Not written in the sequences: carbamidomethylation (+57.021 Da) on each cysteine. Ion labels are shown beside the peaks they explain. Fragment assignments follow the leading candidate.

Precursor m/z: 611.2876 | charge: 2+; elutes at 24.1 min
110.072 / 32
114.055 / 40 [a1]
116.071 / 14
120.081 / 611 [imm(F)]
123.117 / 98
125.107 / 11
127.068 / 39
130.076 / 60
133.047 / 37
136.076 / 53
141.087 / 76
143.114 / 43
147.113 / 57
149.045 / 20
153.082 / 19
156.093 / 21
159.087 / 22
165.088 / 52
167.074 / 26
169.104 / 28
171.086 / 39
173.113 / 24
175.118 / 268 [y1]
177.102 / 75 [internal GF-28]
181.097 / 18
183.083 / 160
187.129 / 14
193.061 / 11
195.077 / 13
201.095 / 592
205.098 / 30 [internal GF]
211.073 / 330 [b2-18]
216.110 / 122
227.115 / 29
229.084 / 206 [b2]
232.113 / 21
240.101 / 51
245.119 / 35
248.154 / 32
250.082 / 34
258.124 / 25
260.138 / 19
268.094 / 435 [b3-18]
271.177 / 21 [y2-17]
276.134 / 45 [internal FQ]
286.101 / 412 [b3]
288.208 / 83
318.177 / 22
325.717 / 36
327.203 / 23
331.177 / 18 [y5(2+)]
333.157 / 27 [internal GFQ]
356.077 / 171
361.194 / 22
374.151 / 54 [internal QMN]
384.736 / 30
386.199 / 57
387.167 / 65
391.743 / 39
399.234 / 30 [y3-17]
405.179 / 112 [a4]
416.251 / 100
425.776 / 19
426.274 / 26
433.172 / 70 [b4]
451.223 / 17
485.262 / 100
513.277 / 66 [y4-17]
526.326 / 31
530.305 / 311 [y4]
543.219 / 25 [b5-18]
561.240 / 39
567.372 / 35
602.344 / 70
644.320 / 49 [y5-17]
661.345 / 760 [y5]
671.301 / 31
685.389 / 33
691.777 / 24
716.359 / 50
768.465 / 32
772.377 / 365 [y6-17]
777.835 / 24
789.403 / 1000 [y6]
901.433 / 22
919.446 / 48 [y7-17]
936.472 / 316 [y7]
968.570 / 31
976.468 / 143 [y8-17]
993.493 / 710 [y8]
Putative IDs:
  [Delta:H(2)C(2)]-DSGFQMNQLR: strong
Error: -0.1 ppm; Backbone bonds with an ion: 6 of 9; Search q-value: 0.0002; Order taken from the database: D1-S2, N7-L9

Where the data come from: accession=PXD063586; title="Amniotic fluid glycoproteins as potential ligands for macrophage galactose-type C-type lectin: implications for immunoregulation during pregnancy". Sample species: Homo sapiens. Recorded for this sample: material: amniotic fluid. Peptides were produced with trypsin as the protease. Spectra from Orbitrap Exploris 480.